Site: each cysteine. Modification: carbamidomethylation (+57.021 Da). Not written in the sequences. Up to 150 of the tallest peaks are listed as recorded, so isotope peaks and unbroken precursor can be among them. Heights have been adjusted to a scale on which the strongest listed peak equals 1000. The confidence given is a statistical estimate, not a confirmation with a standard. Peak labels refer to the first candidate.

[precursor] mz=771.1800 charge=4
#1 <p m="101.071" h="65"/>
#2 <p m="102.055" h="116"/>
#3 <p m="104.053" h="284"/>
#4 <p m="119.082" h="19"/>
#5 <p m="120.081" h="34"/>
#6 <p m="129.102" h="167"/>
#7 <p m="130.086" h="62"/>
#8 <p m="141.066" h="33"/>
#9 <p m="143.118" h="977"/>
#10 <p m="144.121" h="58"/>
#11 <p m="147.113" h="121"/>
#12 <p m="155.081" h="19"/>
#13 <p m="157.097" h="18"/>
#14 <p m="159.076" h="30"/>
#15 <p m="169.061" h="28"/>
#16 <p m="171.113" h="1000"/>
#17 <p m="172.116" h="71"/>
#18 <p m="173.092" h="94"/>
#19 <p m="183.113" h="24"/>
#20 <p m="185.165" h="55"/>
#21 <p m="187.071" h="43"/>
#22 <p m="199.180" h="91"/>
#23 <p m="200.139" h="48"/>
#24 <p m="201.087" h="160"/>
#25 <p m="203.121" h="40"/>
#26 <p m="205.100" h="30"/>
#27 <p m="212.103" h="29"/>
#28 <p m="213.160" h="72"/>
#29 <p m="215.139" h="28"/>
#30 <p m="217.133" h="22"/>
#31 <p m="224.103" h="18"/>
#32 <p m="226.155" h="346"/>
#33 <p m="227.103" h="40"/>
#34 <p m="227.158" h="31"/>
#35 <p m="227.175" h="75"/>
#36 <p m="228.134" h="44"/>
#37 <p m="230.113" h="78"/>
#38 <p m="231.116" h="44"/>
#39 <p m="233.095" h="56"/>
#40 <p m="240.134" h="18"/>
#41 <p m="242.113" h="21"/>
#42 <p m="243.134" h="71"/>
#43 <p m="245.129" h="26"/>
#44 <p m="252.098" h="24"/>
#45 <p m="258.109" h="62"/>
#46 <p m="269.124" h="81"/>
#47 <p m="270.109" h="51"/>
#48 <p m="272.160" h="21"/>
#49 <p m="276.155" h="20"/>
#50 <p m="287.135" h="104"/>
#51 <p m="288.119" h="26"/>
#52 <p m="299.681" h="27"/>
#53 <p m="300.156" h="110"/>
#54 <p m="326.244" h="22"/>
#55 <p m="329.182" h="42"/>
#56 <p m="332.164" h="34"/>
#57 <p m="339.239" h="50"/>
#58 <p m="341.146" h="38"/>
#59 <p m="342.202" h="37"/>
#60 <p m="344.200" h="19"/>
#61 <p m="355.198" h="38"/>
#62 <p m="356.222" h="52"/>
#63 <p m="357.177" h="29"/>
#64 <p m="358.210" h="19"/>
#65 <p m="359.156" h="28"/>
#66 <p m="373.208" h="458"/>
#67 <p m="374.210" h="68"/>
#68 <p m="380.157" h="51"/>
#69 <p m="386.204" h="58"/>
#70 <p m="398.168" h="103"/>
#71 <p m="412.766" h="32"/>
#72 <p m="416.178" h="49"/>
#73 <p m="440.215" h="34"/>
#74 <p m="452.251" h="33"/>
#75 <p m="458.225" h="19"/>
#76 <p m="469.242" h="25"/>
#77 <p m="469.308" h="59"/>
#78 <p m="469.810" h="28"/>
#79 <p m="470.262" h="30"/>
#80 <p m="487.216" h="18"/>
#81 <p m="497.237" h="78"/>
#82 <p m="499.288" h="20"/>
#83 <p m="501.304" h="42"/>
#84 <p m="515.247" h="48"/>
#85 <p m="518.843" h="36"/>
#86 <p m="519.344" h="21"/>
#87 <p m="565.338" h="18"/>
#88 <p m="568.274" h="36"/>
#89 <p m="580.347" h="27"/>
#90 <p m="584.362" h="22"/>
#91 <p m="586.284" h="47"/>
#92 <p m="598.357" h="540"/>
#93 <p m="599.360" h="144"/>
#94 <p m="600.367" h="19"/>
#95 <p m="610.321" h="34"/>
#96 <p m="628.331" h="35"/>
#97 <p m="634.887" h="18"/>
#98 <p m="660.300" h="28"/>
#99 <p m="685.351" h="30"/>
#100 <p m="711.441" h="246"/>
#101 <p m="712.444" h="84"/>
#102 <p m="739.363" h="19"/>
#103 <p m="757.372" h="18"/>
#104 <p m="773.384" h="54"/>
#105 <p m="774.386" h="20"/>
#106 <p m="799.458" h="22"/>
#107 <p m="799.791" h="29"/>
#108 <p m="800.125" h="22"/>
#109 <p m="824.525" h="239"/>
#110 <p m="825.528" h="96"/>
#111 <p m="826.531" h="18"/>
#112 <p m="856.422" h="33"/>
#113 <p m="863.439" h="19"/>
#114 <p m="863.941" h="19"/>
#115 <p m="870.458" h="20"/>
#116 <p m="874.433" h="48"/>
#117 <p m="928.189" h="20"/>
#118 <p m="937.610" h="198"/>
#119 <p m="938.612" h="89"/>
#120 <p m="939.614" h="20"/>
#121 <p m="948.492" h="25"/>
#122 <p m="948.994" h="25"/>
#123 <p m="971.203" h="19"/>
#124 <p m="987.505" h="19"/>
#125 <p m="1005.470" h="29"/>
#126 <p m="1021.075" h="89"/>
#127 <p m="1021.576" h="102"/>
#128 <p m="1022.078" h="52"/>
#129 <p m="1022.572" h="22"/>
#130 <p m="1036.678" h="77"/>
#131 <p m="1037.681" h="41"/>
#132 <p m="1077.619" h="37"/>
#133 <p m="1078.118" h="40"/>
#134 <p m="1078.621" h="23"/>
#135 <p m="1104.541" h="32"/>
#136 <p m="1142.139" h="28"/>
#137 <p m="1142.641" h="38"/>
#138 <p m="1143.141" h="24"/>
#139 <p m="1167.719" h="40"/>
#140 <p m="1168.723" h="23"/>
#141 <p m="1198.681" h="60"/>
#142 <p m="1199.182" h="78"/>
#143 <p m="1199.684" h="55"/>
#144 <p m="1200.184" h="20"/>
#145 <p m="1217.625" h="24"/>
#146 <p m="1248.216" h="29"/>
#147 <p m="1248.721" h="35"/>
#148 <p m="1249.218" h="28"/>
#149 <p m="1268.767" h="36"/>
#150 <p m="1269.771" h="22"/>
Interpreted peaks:
y1: 147.113
y2: 276.155
y3: 373.208
y4: 501.304
y5: 598.357
y5^2+: 299.681
y6: 711.441
y6^2+: 356.222
y7: 824.525
y7^2+: 412.766
y8: 937.610
y8^2+: 469.308
y9: 1036.678
y9^2+: 518.843
y10: 1167.719
y10^2+: 584.362
y11: 1268.767
y11^2+: 634.887
y18^2+: 1021.075
y19^2+: 1077.619
y20^2+: 1142.139
y21^2+: 1198.681
y21^3+: 799.458
y22^2+: 1248.216
b2: 171.113
b3: 300.156
b4: 357.177
b5: 458.225
b6: 586.284
b7: 685.351
y1-H2O: 129.102
y1-NH3: 130.086
y3-H2O: 355.198
y5-H2O: 580.347
b5-H2O: 440.215
b6-H2O: 568.274
b18-H2O^2+: 948.492
a2: 143.118
a3: 272.160
a4: 329.182
internal GT-H2O: 141.066
internal GT: 159.076
internal EG-H2O: 169.061
internal AE-CO: 173.092
internal VL-CO: 185.165
internal EG: 187.071
internal LI-CO: 199.180
internal QV-CO: 200.139
internal AE: 201.087
internal MV-CO: 203.121
internal TM-CO: 205.100
internal TQ-H2O: 212.103
internal VL: 213.160
internal IT: 215.139
internal PF-CO: 217.133
internal PK: 226.155
internal PE: 227.103
internal LI: 227.175
internal QV: 228.134
internal TQ: 230.113
internal MV: 231.116
internal TM: 233.095
internal LE: 243.134
internal PF: 245.129
internal AEG: 258.109
internal GTQ-H2O: 269.124
internal EGT-H2O: 270.109
internal GTQ: 287.135
internal EGT: 288.119
internal VLI: 326.244
internal TMV: 332.164
internal LPK: 339.239
internal VLE: 342.202
internal MVL: 344.200
internal LPF: 358.210
internal AEGT: 359.156
internal GTQV: 386.204
internal EGTQ: 416.178
internal PKPE: 452.251
internal QVLE: 470.262
internal PFKGDD: 660.300
immonium Q: 101.071
immonium E: 102.055
immonium M: 104.053
immonium F: 120.081
a2 isotope: 144.121
b2 isotope: 172.116
internal PK isotope: 227.158
y3 isotope: 374.210
y8^2+ isotope: 469.810
y9^2+ isotope: 519.344
y5 isotope: 599.360
y5 2nd isotope: 600.367
y6 isotope: 712.444
y21^3+ isotope: 799.791
y21^3+ 2nd isotope: 800.125
y7 isotope: 825.528
y7 2nd isotope: 826.531
y8 isotope: 938.612
y8 2nd isotope: 939.614
b18-H2O^2+ isotope: 948.994
y18^2+ isotope: 1021.576
y18^2+ 2nd isotope: 1022.078
y18^2+ 3rd isotope: 1022.572
y9 isotope: 1037.681
y19^2+ isotope: 1078.118
y19^2+ 2nd isotope: 1078.621
y20^2+ isotope: 1142.641
y20^2+ 2nd isotope: 1143.141
y10 isotope: 1168.723
y21^2+ isotope: 1199.182
y21^2+ 2nd isotope: 1199.684
y21^2+ 3rd isotope: 1200.184
y22^2+ isotope: 1248.721
y22^2+ 2nd isotope: 1249.218
y11 isotope: 1269.771
Best candidate: VAEGTQVLELPFKGDDITMVLILPKPEK picked at isotope +1 (strong, 90%)
Elemental formula: C141H234N32O42S; Explained intensity: 90%; Cleavages seen: 20 of 27; Species: Homo sapiens

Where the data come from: The analysed material came from Homo sapiens. Recorded for this sample: material: blood plasma; clinical group: obesity; extract: undepleted plasma digest. Protein cleavage by trypsin. Precursor fragmentation: HCD.